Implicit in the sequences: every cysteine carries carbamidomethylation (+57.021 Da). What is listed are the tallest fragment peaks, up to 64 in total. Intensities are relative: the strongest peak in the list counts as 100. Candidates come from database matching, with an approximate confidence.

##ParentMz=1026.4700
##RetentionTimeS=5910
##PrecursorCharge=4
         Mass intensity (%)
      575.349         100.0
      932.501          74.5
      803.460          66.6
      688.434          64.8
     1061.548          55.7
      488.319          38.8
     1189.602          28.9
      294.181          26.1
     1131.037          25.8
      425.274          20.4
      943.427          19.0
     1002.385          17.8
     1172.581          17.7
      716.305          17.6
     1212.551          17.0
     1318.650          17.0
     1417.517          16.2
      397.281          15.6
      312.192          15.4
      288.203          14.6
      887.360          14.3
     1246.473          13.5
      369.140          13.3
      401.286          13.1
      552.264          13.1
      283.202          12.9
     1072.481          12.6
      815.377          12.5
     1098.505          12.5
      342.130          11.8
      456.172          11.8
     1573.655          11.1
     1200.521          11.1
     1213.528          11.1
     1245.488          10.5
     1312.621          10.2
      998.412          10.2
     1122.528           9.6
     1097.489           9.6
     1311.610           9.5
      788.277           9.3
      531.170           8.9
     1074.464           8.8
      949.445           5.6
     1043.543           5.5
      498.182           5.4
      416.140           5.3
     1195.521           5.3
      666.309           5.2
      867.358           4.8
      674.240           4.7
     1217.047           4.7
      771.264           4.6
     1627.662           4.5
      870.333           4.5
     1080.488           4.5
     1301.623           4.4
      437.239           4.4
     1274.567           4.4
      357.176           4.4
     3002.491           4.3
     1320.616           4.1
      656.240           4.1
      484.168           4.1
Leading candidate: LTPLPEDNSMNVDQDGDPSDRMEVQEQEEDISSLIR with an M+1 precursor [0.90]
Modifications: none
Theoretical neutral mass: 4100.8427 Da
Share of listed intensity explained: 73%
Bond coverage: 17 of 35
Organism: Homo sapiens
Order taken from the database: L1-P3, P5-M10, D13-Q14, D15-D17, P18-Q25, I35-R36
Explained peaks:
575.35	y5
932.50	y8
803.46	y7
688.43	y6
1061.55	y9
488.32	y4
1189.60	y10
294.18	b3-18
1131.04	y19^2
425.27	b4
1172.58	y10-17
716.31	int(PSDRME)
1212.55	b11
1318.65	y11
397.28	a4
312.19	b3
288.20	y2
401.29	y3
552.26	int(PLPED)
1098.51	b10
342.13	int(PED)
456.17	int(PEDN)
1312.62	b12 M+1
1122.53	y19-17^2
1311.61	b12
1043.54	y9-18
416.14	int(DQDG)
1195.52	b11-17
666.31	int(PLPEDN)
674.24	int(PEDNSM)
1301.62	y11-17
437.24	int(PLPE)
1274.57	y22^2
357.18	int(EVQ)

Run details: Biological source: Homo sapiens. Conditions of this sample: material: cultured cells; fraction: HILIC fraction 14. The proteins underwent trypsin digestion. Note that fragmentation was by HCD.